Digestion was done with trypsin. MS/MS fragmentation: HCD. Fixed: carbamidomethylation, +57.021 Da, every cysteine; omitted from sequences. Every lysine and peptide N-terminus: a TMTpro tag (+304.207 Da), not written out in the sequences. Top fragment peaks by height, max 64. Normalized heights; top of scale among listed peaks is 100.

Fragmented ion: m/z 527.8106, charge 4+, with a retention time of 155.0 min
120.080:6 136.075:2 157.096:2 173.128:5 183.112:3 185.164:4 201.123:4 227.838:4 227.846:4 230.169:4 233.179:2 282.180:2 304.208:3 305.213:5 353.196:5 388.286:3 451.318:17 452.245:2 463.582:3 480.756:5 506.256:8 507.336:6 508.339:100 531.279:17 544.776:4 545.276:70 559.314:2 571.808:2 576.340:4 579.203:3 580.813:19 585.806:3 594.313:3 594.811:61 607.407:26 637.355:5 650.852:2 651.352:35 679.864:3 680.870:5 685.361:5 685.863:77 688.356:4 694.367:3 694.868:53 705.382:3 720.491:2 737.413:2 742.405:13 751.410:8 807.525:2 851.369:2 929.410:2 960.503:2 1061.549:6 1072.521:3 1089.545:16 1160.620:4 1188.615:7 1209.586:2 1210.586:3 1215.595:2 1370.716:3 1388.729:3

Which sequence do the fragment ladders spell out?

Charge 4+ and m/z 527.8106 put the neutral mass of the precursor at 2107.213 Da.

y series read C-terminus first; origin at water plus a proton (19.018):
y1 451.318: +432.300 = K(+304.21)
y2 508.339: +57.021 = G
y3 607.407: +99.068 = V
y4 720.491: +113.084 = L/I
y5 807.525: +87.034 = S
From: last y ion; to: whole peptide (MH+); difference: 1300.70 = a gap, not read here

b series | from N-terminus | start H+ (1.007):
b2 576.340: +575.333 = a gap that could be D + R, after taking off the terminal +304.21
b3 705.382: +129.042 = E
b ion 960.503: +255.121 = a gap, not read here
b ion 1089.545: +129.042 = E
b ion 1188.615: +99.070 = V
b ion 1388.729: +200.114 = a gap that could be L/I + S, or T + V

Between the cleavages of b 1188.615 and y 807.525, by the precursor mass: 113.09 = L/I

That gives <575.333>E<255.121>EVLSLVGK; these steps do not settle the rest. Mass does not tell L from I, so L stands for either.

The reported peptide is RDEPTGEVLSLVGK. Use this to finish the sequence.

[+304.2071]-RD weighs 575.335, for the gap of 575.333.
PTG weighs 255.122, for the gap of 255.121.
Peptide mass: 2107.213 Da (calculated).

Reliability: almost certain, 99%
Fragment annotation: internal VG (157.096); internal LS-CO (173.128); internal LS-H2O (183.112); internal LS (201.123); y3++ (304.208); intact tag (305.213); b3++ (353.196); y1 (451.318); b5++ (452.245); b6++ (480.756); y2 (508.339); b7++ (545.276); b2-NH3 (559.314); b2 (576.340); b8-H2O++ (585.806); b8++ (594.811); y3 (607.407); b9++ (651.352); b10-H2O++ (685.863); b3-NH3 (688.356); b10++ (694.868); b3 (705.382); y4 (720.491); b11-H2O++ (742.405); b11++ (751.410); y5 (807.525); b6 (960.503); a7 (1061.549); b7-NH3 (1072.521); b7 (1089.545); a8 (1160.620); b8 (1188.615); b10-H2O (1370.716); b10 (1388.729)